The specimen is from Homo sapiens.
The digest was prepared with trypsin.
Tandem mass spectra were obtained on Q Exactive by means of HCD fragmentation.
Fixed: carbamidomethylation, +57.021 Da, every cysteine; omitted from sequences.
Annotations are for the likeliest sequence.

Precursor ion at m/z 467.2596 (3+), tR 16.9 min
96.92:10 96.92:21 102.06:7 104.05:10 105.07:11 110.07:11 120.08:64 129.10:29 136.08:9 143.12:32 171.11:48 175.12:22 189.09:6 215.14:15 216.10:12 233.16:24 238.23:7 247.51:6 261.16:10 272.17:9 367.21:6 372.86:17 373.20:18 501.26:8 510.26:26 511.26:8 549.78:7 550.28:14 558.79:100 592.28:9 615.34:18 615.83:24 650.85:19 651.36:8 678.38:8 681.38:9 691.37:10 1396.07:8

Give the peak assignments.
{"a2": 143.12, "b2": 171.11, "y1": 175.12, "int. TS": 189.09, "int. TN": 216.10, "y2": 272.17, "y10^3": 372.86, "y10^3 M+1": 373.20, "y9-H2O^2": 501.26, "y9^2": 510.26, "y10-H2O^2": 549.78, "y10-NH3^2": 550.28, "y10^2": 558.79, "y11^2": 615.34, "y11^2 M+1": 615.83, "y12^2": 650.85}

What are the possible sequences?
VALPTNTTSSRPR
Chance of being right: 0.99